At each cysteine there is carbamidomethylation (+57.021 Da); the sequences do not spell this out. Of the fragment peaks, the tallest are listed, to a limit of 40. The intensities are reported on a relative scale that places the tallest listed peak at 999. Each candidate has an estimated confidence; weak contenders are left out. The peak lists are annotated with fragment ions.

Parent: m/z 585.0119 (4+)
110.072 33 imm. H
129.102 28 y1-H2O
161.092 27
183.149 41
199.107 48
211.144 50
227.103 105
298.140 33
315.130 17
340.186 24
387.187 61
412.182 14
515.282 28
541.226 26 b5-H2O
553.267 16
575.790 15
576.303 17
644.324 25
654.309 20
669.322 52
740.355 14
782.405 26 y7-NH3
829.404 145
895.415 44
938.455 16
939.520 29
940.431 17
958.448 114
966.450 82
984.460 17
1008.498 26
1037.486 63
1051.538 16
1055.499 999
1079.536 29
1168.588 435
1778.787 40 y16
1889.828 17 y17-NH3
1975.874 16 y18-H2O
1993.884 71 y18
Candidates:
1) EDVSQSHEDASHSEEHVSLSK | 60%
Observed mass: 2336.018 Da

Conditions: The sample under study is from Xenopus laevis. The sample: material: calvaria bone (frontoparietal); time: stage NF60 (metamorphic tadpole). The enzyme used for digestion was trypsin. The data come from Q Exactive HF-X. Note that fragments of known charge are reported as if singly charged.